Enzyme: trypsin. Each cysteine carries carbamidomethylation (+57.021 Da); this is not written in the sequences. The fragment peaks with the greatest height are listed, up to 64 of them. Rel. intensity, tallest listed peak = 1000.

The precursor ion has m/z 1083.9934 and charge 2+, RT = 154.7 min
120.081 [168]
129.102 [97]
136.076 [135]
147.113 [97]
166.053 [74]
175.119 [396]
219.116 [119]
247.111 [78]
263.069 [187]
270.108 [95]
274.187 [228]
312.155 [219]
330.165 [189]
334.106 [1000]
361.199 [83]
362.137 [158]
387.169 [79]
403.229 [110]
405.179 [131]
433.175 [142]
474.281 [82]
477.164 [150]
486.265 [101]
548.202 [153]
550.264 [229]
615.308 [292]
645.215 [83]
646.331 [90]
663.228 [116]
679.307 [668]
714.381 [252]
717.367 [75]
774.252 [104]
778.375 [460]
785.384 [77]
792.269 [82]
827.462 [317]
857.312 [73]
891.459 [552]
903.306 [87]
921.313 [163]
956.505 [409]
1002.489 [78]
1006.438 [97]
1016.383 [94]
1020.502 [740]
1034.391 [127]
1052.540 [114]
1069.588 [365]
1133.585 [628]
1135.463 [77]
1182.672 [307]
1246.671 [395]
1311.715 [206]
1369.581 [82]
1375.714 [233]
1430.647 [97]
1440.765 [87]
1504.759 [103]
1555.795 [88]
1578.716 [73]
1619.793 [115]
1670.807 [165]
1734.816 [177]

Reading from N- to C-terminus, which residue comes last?
Arginine, written R.

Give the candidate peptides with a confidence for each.
ADM(ox)VDDEELLELVEM(ox)EVR
Reliability: 99%

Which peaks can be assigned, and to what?
175.12 = y1, 274.19 = y2, 403.23 = y3, 550.26 = y4, 679.31 = y5, 778.38 = y6, 891.46 = y7, 1020.50 = y8, 1133.59 = y9, 1246.67 = y10, 1375.71 = y11, 1504.76 = y12, 1619.79 = y13, 1734.82 = y14, 334.11 = b3, 433.18 = b4, 548.20 = b5, 663.23 = b6, 792.27 = b7, 921.31 = b8, 1034.39 = b9, 486.27 = y4-CH4SO, 615.31 = y5-CH4SO, 714.38 = y6-CH4SO, 827.46 = y7-CH4SO, 956.51 = y8-CH4SO, 1002.49 = y8-H2O, 1069.59 = y9-CH4SO, 1182.67 = y10-CH4SO, 1311.72 = y11-CH4SO, 1440.77 = y12-CH4SO, 1670.81 = y14-CH4SO, 270.11 = b3-CH4SO, 645.22 = b6-H2O, 774.25 = b7-H2O, 857.31 = b8-CH4SO, 903.31 = b8-H2O, 1016.38 = b9-H2O, 405.18 = a4, 219.12 = int M(ox)V-CO, 247.11 = int M(ox)V, 263.07 = int DM(ox), 362.14 = int DM(ox)V, 477.16 = int DM(ox)VD

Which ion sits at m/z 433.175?
The signal at m/z 433.175 is annotated b4: the first 4 residues (ADMV), charge 1+.

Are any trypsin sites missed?
No site was missed.

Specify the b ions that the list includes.
b3, b4, b5, b6, b7, b8 and b9.